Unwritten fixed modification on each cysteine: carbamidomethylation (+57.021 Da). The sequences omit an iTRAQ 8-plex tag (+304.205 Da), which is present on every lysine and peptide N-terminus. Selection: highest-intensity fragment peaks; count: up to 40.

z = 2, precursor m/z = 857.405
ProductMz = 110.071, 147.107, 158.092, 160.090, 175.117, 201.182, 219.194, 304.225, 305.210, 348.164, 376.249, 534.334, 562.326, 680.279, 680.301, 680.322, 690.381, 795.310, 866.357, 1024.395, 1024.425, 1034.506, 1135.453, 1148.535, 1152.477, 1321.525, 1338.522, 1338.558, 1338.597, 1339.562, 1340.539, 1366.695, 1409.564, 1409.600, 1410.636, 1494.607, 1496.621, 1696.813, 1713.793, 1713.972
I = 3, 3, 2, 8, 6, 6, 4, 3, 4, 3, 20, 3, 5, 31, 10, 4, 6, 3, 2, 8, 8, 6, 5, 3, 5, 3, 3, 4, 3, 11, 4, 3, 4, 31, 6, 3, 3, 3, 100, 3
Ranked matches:
* AWQGTADGGMMER, probability 99%
Formula: C64[13C]7H112N21[15N]O23S2
Cleavages seen: 8 of 12
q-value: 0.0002
From protein: Scaffold attachment factor B1 (Safb, D3YXK2)
Organism: Mus musculus
Observed mass: 1712.795 Da
Order taken from the database: G4-T5, G8-M11
Peak assignments:
mz,ion
175.117,y1
680.279,y6
795.310,y7
866.357,y8
1024.425,y10
1152.477,y11
1338.558,y12
376.249,b1
562.326,b2
690.381,b3
1034.506,b7
1410.636,b11
158.092,y1-NH3
1135.453,y11-NH3
1321.525,y12-NH3
534.334,a2
1713.793,prec
305.210,tag ion

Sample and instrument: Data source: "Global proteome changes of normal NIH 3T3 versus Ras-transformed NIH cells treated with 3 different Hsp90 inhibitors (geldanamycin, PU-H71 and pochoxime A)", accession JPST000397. Sample origin: Mus musculus. Sample conditions: material: cultured fibroblast cells; time: 24 h treatment; medium: DMEM with 10% fetal bovine serum; mixed in run: normal NIH-3T3 and Ras-transformed NIH-3T3 cells treated with vehicle (DMSO), geldanamycin, PU-H71 or pochoxime A. Enzyme: trypsin. MS instrument: TripleTOF 5600.